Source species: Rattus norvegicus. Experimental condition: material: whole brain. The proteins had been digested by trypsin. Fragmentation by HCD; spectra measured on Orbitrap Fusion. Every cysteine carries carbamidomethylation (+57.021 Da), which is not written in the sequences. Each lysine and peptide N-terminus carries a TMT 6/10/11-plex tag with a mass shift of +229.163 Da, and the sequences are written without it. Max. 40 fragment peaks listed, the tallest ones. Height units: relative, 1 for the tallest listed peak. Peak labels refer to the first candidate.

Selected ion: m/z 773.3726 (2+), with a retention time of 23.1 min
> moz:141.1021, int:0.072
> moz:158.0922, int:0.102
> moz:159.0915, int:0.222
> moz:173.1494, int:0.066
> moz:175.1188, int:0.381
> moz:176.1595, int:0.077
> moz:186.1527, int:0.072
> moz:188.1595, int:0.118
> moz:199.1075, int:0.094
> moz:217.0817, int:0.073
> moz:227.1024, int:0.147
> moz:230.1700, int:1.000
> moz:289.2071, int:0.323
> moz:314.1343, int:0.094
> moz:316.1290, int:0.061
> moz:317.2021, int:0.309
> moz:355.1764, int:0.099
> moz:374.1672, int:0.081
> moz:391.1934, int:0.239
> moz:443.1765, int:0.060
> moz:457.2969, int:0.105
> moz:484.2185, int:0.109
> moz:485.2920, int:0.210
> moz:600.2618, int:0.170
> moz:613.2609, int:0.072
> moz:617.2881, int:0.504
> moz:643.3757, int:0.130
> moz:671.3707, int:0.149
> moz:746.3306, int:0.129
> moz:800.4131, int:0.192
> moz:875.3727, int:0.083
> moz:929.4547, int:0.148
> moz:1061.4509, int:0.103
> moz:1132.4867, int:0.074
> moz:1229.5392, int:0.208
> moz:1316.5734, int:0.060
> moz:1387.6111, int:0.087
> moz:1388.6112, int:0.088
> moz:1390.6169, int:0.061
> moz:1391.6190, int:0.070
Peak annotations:
175.12,y_1 +R
391.19,y_3 +SE
617.29,y_5 +PE
746.33,y_6 +E
875.37,y_7 +E
1061.45,y_8 +W
1132.49,y_9 +A
1229.54,y_10 +P
317.20,b_1 +S
485.29,b_3 +PA
671.37,b_4 +W
800.41,b_5 +E
929.45,b_6 +E
158.09,y_1-NH3
374.17,y_3-NH3
600.26,y_5-NH3
289.21,a_1
457.30,a_3
643.38,a_4
199.11,internal-EP-CO
217.08,internal-ES
227.10,internal-EP
314.13,internal-PES
316.13,internal-WE
355.18,internal-PAW
443.18,internal-EPES
484.22,internal-PAWE
613.26,internal-PAWEE
159.09,Imm-W
230.17,intact tag
Putative peptide: SPAWEEPESER
P(correct): 99%
Modified residues: only the fixed ones
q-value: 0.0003
Protein match: Diacylglycerol kinase (Dgkh, D3ZSZ6)
Position in protein: 184-194
Observed mass: 1544.731 Da
Residues whose order the peaks leave open: P7-E8, S9-E10